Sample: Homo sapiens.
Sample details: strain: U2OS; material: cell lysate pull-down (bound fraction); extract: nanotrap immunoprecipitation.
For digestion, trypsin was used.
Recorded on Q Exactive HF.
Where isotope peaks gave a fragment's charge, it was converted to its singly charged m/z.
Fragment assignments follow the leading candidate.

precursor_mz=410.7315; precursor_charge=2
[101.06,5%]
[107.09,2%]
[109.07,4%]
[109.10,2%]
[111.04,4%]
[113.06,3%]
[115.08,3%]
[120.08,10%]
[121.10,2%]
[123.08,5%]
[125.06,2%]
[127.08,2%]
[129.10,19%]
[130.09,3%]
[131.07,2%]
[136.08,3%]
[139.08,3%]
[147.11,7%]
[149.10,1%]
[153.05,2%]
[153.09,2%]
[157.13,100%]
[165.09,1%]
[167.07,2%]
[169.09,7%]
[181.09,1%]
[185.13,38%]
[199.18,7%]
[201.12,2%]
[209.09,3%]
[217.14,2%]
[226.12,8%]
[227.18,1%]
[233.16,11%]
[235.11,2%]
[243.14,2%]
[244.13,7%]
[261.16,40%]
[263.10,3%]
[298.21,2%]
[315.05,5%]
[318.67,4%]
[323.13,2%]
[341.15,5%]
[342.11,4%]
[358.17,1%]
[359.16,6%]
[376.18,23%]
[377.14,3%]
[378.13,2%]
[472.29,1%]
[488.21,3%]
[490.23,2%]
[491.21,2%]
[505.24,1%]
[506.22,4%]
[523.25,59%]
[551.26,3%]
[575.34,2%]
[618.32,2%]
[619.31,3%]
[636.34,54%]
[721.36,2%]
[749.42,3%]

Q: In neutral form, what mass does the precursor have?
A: The expression (m/z − 1.00728) × 2 evaluates to 819.448 Da.

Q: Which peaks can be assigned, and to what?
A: 120.08: Imm-F, 129.10: y1-H2O, 130.09: y1-NH3, 147.11: y1, 157.13: a2, 185.13: b2, 199.18: int. LI-CO, 227.18: int. LI, 235.11: int. FD-CO, 243.14: y2-H2O, 244.13: y2-NH3, 261.16: y2, 263.10: int. FD, 298.21: b3, 318.67: y5++, 358.17: y3-H2O, 359.16: y3-NH3, 376.18: y3, 377.14: int. FDN, 490.23: int. IFDN, 505.24: y4-H2O, 506.22: y4-NH3, 523.25: y4, 618.32: y5-H2O, 619.31: y5-NH3, 636.34: y5, 749.42: y6

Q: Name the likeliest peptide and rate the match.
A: {"ALIFDNK": "99%"}

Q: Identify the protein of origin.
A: Alpha-actinin-1 (ACTN1, P12814), residues 698 to 704 (not unique: other genes encoding it, 1).

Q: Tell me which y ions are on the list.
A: y1, y2, y3, y4, y5 and y6.